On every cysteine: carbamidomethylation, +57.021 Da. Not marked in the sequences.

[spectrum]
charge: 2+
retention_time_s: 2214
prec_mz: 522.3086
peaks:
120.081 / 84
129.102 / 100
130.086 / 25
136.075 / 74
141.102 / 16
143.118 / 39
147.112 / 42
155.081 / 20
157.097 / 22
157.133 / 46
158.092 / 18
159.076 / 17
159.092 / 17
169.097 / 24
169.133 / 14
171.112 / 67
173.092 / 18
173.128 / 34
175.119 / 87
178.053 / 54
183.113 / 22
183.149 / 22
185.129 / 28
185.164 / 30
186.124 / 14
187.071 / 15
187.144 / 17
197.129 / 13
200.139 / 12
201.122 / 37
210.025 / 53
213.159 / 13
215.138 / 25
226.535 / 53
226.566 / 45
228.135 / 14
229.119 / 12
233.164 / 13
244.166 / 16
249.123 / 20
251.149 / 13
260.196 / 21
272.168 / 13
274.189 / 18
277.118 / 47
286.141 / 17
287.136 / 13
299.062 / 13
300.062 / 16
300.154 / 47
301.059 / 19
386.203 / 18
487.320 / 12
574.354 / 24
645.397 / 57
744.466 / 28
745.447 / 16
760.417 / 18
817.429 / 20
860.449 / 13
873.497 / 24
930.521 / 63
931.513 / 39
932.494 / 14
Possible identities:
1. IGEVASGAVLK (99%)
Modified residues: none | Formula: C46H82N12O15 | Calculated mass: 1042.6023 Da | Precursor error: +0.4 ppm | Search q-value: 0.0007 | Neutral mass: 1042.603 Da
Annotated peaks: 129.102: y(1)-H2O; 130.086: y(1)-NH3; 143.118: a(2); 147.112: y(1); 171.112: b(2); 228.135: int GAV; 244.166: y(5)²⁺; 260.196: y(2); 286.141: int GEV; 287.136: int ASGA; 300.154: b(3); 487.320: y(5); 574.354: y(6); 645.397: y(7); 744.466: y(8); 873.497: y(9); 930.521: y(10)

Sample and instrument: Recorded for this sample: material: tomb wall material. Digestion of the proteins employed trypsin. The data come from Orbitrap Exploris 480.